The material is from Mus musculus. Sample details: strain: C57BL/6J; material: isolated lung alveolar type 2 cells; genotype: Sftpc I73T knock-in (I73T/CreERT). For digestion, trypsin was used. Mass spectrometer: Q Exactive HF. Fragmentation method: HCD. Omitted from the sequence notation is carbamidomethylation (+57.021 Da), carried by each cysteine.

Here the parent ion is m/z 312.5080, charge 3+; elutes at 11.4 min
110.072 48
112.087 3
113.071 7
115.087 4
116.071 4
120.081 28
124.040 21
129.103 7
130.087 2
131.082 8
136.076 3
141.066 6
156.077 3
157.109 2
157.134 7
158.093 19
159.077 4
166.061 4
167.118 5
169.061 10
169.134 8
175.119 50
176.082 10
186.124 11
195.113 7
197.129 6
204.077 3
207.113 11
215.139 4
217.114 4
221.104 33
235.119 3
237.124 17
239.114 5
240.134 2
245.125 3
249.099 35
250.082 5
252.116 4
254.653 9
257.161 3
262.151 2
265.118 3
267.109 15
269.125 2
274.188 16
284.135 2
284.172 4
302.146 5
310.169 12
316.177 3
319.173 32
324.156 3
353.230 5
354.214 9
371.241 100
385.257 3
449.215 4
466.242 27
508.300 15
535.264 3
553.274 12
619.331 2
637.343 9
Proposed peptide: NAIEHPVR
ID confidence: 0.99
Next best: none close
Molecular formula: C40H66N14O12; Theoretical neutral mass: 934.4985 Da; Intensity explained: 60%; Backbone bonds with an ion: 5 of 7; Protein match: Transmembrane 9 superfamily member 2 (Tm9sf2, P58021); Location: 495-502; Species: Mus musculus; Residues the ladder does not order: N1-I3
Labelled peaks:
110.072 48 Imm-H
112.087 3 Imm-R-NH3
113.071 7 ?
115.087 4 ?
116.071 4 ?
120.081 28 ?
124.040 21 ?
129.103 7 ?
130.087 2 ?
131.082 8 ?
136.076 3 ?
141.066 6 ?
156.077 3 ?
157.109 2 y1-H2O
157.134 7 ?
158.093 19 a2
159.077 4 ?
166.061 4 ?
167.118 5 ?
169.061 10 b2-NH3
169.134 8 int PV-CO
175.119 50 y1
176.082 10 ?
186.124 11 y3^2
195.113 7 ?
197.129 6 int PV
204.077 3 ?
207.113 11 ?
215.139 4 ?
217.114 4 ?
221.104 33 ?
235.119 3 int HP
237.124 17 ?
239.114 5 int EH-CO
240.134 2 ?
245.125 3 ?
249.099 35 int EH-H2O
250.082 5 ?
252.116 4 ?
254.653 9 y4^2
257.161 3 y2-NH3
262.151 2 ?
265.118 3 ?
267.109 15 int EH
269.125 2 ?
274.188 16 y2
284.135 2 ?
284.172 4 ?
302.146 5 ?
310.169 12 y5-H2O^2
316.177 3 ?
319.173 32 y5^2
324.156 3 ?
353.230 5 y3-H2O
354.214 9 y3-NH3
371.241 100 y3
385.257 3 ?
449.215 4 ?
466.242 27 ?
508.300 15 y4
535.264 3 ?
553.274 12 ?
619.331 2 y5-H2O
637.343 9 y5